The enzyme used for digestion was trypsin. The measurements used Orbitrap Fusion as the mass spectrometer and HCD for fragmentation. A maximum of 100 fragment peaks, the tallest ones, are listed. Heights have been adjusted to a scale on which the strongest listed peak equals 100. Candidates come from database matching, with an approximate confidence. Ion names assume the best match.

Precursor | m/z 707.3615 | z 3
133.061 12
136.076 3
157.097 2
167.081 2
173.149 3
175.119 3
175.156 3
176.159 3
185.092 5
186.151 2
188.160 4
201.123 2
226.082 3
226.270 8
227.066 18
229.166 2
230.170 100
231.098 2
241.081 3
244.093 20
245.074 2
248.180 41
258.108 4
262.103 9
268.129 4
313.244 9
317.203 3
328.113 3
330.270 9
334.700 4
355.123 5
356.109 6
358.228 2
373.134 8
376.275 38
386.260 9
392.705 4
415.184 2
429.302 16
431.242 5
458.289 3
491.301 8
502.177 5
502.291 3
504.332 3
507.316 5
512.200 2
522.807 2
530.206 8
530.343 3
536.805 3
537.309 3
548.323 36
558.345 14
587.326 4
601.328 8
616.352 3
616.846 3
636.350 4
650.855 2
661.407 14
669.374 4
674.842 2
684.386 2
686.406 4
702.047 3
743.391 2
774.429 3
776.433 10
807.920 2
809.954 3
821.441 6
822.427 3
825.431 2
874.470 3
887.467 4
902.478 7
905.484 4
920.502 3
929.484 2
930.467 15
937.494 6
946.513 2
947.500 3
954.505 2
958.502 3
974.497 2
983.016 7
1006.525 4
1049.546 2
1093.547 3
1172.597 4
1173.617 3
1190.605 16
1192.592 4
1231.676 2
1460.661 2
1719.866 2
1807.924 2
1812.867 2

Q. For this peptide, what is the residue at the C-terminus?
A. K, lysine.

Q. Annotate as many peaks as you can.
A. 227.07 -> b2-H2O, 230.17 -> tag ion, 245.07 -> b2, 355.12 -> b3-H2O, 356.11 -> b3-NH3, 373.13 -> b3, 376.28 -> y1, 415.18 -> internal PSTE, 491.30 -> y2, 502.18 -> b4, 530.21 -> internal PSTED, 548.32 -> y3, 558.35 -> internal EAK[TMT6plex], 661.41 -> y4, 686.41 -> internal QEAK[TMT6plex], 774.43 -> y10 2+, 776.43 -> y5, 809.95 -> y11 2+, 874.47 -> y12 2+, 887.47 -> y6-H2O, 902.48 -> a6, 905.48 -> y6, 930.47 -> b6, 1006.53 -> y7, 1093.55 -> y8, 1172.60 -> y9-H2O, 1190.61 -> y9

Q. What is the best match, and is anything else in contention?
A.
#1 [Acetyl]-SDQEAK[TMT6plex]PSTEDLGDK[TMT6plex] [confident]

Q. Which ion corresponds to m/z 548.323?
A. The ion y3 gives the peak at m/z 548.323; it corresponds to the last 3 residues (GDK), charge 1+.

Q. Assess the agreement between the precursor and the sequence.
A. Error -2.8 ppm vs. calculated m/z 707.3635.

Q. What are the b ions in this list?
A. b2, b3, b4 and b6.